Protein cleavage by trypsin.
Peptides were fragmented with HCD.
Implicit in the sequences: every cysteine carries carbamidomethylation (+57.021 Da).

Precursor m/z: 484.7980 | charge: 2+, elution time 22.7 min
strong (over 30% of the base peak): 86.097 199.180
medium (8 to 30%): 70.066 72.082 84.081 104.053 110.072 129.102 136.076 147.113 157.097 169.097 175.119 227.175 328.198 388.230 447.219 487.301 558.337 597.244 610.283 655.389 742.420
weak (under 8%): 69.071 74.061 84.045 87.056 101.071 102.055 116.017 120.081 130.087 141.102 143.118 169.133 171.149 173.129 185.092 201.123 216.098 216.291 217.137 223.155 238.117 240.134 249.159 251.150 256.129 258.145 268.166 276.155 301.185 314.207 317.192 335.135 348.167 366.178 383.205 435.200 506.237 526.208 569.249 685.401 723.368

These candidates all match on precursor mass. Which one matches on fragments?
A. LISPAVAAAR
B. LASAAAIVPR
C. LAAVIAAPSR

LISPAVAAAR, choice A. Matched fragment ions of the b and y series: 10 for A, 1 for B and 1 for C.

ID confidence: confident, 99%
Annotated peaks:
- 175.119: y1
- 317.192: y3
- 388.230: y4
- 487.301: y5
- 558.337: y6
- 655.389: y7
- 328.198: y7^2
- 742.420: y8
- 227.175: b2
- 314.207: b3
- 199.180: a2
- 141.102: internal PA-CO
- 157.097: internal SP-CO
- 169.097: internal PA
- 173.129: internal IS-CO
- 185.092: internal SP
- 201.123: internal IS
- 238.117: internal SPA-H2O
- 256.129: internal SPA
- 268.166: internal PAV
- 70.066: immonium P
- 72.082: immonium V
- 86.097: immonium L/I
Probably mixed in: HIDCAMIYGNEK (3+), giving y1 147.113, b2 251.150, y2 276.155, b3 366.178, y4 447.219, b4 526.208, b5 597.244, y5 610.283, y6 723.368